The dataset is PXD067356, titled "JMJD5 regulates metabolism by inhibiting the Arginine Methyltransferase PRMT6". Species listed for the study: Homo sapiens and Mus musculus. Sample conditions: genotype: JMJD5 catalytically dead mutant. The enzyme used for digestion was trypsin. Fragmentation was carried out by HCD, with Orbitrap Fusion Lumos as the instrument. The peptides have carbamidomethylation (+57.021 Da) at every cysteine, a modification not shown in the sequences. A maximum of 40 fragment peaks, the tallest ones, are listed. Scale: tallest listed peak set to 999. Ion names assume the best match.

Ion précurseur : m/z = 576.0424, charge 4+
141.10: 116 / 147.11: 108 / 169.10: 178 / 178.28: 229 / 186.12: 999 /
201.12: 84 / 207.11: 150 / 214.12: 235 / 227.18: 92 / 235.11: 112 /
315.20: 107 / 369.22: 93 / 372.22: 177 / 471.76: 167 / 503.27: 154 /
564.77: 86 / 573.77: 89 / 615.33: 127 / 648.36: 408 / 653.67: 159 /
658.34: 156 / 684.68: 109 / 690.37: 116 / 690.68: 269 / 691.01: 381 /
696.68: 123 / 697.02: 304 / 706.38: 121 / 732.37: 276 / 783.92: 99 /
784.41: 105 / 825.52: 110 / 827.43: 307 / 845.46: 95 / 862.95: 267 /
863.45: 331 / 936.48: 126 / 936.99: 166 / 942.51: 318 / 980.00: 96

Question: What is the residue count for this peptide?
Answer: It contains 21 residues.

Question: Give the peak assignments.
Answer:
  141.10 PA-CO internal
  147.11 y1
  169.10 PA internal
  186.12 a2
  201.12 y2-NH3
  207.11 SF-CO internal
  214.12 b2
  235.11 SF internal
  315.20 y3
  372.22 y4
  471.76 y9(2+)
  503.27 y5
  653.67 y18(3+)
  696.68 y19(3+)
  697.02 y19(3+)+i
  732.37 y7
  783.92 y14(2+)
  784.41 y14(2+)+i
  827.43 y15(2+)
  845.46 y8
  862.95 y16(2+)
  863.45 y16(2+)+i
  936.48 y17(2+)
  936.99 y17(2+)+i
  942.51 y9
  980.00 y18(2+)

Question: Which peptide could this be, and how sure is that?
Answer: NVESFASMLRHSPLTQMGPAK (0.99)